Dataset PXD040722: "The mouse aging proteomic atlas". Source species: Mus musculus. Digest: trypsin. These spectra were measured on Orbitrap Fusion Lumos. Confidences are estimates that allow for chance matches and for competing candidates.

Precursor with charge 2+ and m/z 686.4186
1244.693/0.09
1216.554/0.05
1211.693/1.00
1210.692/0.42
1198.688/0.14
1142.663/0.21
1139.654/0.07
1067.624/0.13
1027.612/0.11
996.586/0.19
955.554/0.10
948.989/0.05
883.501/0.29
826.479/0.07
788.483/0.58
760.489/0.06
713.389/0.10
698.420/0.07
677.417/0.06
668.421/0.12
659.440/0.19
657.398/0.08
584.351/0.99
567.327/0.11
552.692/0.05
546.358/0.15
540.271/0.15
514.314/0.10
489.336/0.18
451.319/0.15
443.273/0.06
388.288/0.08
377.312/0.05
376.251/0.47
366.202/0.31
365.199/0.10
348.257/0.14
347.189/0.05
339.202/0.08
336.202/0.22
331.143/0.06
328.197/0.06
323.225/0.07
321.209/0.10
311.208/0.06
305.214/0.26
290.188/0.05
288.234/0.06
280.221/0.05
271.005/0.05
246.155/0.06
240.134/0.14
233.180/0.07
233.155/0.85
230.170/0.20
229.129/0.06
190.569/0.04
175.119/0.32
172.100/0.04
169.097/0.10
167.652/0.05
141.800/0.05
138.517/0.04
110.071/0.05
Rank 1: [TMTpro]-ALGLEPAAVAR
P(correct): 0.99
Modified residues: a TMTpro tag on the N-terminus
Formula: C55[13C]7H107N15[15N]2O17
Calculated mass: 1370.8206 Da
Precursor mass error: +1.5 ppm
Share of listed intensity explained: 45%
Backbone bonds with an ion: 8 of 10
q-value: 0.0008
From protein: Immunity-related GTPase family Q protein (Irgq, Q8VIM9)
Protein positions: 479-489
Species: Mus musculus
Precursor neutral mass: 1370.823 Da
Order not shown by the fragments: P6-A8
Assignments: y1 = 175.119 | y2-NH3 = 229.129 | int. PAA = 240.134 | y2 = 246.155 | cleaved tag = 305.214 | y3-NH3 = 328.197 | int. PAAV = 339.202 | a1 = 348.257 | b1 = 376.251 | b2 = 489.336 | b3 = 546.358 | y6-NH3 = 567.327 | y6 = 584.351 | b4 = 659.440 | prec-H2O(2+) = 677.417 | y7 = 713.389 | a5 = 760.489 | b5 = 788.483 | y8 = 826.479 | y9 = 883.501 | y10 = 996.586 | b8 = 1027.612